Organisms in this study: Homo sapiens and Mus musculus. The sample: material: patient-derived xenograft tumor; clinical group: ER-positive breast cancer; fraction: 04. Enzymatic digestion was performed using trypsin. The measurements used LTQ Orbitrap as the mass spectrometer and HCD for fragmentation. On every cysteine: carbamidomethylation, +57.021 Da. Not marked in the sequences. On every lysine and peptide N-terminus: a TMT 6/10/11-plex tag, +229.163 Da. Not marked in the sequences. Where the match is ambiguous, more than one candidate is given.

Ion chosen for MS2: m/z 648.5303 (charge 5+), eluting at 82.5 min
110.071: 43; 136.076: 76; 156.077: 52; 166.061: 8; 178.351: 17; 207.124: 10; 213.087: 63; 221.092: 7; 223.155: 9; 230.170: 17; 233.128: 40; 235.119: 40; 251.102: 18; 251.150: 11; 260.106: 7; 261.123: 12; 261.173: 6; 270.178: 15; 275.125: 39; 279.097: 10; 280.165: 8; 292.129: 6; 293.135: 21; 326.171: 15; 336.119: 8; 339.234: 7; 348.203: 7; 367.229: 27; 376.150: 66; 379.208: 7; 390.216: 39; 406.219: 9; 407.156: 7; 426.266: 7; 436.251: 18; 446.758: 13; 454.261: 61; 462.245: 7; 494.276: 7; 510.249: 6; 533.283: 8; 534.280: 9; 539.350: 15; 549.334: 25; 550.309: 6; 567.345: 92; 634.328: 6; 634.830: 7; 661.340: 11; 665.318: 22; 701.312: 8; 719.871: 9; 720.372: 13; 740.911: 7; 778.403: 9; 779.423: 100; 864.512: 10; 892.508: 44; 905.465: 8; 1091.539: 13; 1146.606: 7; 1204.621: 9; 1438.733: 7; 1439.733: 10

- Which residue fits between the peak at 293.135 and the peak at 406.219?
  The gap equals 113.084 and corresponds to leucine or isoleucine (L/I), which has a residue mass of 113.084.

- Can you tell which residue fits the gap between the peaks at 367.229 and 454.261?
  That is a gap of 87.032, so it matches serine (S) (residue mass 87.032).

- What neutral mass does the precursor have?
  By the relation M = (m/z − 1.00728) × 5, M is 3237.615 Da.

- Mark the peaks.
  779.423,b5
567.345,b3
136.076,y3+++
376.150,internal PYD
213.087,internal PD
454.261,b2
156.077,y1
892.508,b6
110.071,H immonium
233.128,internal PY-CO
235.119,internal PH
275.125,y2-H2O
390.216,b5++
367.229,b1
549.334,b3-H2O
665.318,y5
293.135,y2
251.102,internal YD-CO
436.251,b2-H2O
230.170,whole tag
539.350,a3
326.171,internal LPD
720.372,y12++ isotope
446.758,b6++
1091.539,y9
261.123,internal PY
661.340,internal PHINAQ
251.150,internal HI
279.097,internal YD
864.512,a6
207.124,internal PH-CO
1439.733,y12 isotope
223.155,internal HI-CO
534.280,y4
406.219,y3
778.403,y6
719.871,y12++
1204.621,y10
533.283,internal PHINA
336.119,internal DYG
701.312,internal PDLPYD
407.156,internal DYGA
339.234,a1
221.092,internal YG
634.830,b9++ isotope
260.106,internal MQ
379.208,internal QLH
1438.733,y12
462.245,internal PHIN
348.203,internal PHI
426.266,a2
634.328,b9++
510.249,internal MQLH
292.129,internal YGA

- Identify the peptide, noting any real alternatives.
  HSLPDLPYDYGALEPHINAQIMQLHH - 99%

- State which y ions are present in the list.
  y1, y2, y3, y4, y5, y6, y9, y10 and y12.

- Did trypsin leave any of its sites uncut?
  No.